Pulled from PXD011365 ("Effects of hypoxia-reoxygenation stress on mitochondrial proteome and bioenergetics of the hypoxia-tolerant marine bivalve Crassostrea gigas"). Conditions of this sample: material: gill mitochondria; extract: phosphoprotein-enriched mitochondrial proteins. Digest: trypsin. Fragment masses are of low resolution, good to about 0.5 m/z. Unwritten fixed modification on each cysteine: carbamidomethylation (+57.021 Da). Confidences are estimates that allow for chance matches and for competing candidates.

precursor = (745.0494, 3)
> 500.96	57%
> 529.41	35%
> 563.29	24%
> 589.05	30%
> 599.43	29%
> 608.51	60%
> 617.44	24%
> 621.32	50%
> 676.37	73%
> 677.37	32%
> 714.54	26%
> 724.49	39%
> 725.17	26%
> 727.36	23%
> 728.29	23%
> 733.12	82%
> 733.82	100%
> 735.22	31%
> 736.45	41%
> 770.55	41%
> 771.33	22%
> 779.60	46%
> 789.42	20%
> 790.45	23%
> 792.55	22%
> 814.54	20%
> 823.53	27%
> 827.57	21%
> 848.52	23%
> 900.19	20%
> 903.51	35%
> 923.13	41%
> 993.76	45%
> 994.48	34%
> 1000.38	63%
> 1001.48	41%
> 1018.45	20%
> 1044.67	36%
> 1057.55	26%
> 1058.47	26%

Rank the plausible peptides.
KIWCFGPEGTGPNILTDVTK (high, 99%)

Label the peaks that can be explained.
563.29 [y5]; 676.37 [y6]; 789.42 [y7]; 1000.38 [y9]; 1057.55 [y10]; 529.41 [y10^2+]; 608.51 [y12^2+]; 823.53 [y16^2+]; 735.22 [b5]; 1018.45 [b8]; 589.05 [b10^2+]; 617.44 [b11^2+]; 779.60 [b14^2+]; 993.76 [b18^2+]; 599.43 [y12-H2O^2+]; 814.54 [y16-H2O^2+]; 1058.47 [b9-NH3]; 903.51 [y8 or y17^2+]; 677.37 [y6 M+1]; 1001.48 [y9 M+1]

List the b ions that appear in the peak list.
b5, b8, b10, b11, b14 and b18.

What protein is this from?
Uncharacterized protein (CGI_10017178, K1QFW9), residues 641 to 660 (not unique: other genes encoding it, 2).

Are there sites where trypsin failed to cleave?
The number of missed sites is 1: after K1.